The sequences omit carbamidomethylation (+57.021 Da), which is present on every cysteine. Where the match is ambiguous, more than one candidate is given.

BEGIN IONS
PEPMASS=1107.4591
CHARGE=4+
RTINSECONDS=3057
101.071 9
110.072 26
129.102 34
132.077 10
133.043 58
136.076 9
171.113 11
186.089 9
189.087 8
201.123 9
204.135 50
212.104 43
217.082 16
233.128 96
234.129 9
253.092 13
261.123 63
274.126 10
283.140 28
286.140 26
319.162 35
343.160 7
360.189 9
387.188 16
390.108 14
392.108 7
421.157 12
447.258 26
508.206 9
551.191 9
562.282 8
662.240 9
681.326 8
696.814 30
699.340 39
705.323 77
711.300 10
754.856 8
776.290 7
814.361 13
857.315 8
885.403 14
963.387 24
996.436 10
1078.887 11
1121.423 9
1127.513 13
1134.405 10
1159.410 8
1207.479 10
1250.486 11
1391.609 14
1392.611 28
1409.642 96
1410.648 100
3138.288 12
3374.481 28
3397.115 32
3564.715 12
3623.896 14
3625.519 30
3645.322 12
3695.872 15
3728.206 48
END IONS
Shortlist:
1. IGDTCDNN[Deamidated]QDIDEDGHQNNLDNCPYVPNANQADHDKDGK, probability 0.40
2. IGDTCDNNQ[Deamidated]DIDEDGHQNNLDNCPYVPNANQADHDKDGK, probability 0.25
3. IGDTCDNNQDIDEDGHQN[Deamidated]NLDNCPYVPNANQADHDKDGK, probability 0.05
Too few site-determining ions to place the modification firmly.
Measured neutral mass: 4425.807 Da
Fragment annotation (best match): 101.071: Q immonium; 110.072: H immonium; 129.102: y1-18; 133.043: C(cam) immonium; 136.076: Y immonium; 171.113: b2; 186.089: int NA; 189.087: int DT-28; 204.135: y2; 212.104: int PN; 217.082: int DT; 233.128: int PY-28; 253.092: int DH; 261.123: int PY; 283.140: int PNA; 286.140: b3; 319.162: y3; 343.160: int NLD; 387.188: b4; 390.108: int CDN; 421.157: int CPY; 447.258: y4; 562.282: y5; 662.240: b6; 681.326: y6-18; 696.814: y13-17(2+); 699.340: y6; 705.323: y13(2+); 754.856: y14(2+); 776.290: b7; 814.361: y7; 885.403: y8; 996.436: y9-17; 1078.887: b19(2+); 1127.513: y10; 1134.405: b10; 1391.609: y13-18; 1392.611: y13-17; 1409.642: y13; 1410.648: y13 isotope

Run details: The biological source of the sample is Homo sapiens. The protease used was trypsin. Fragmented by HCD.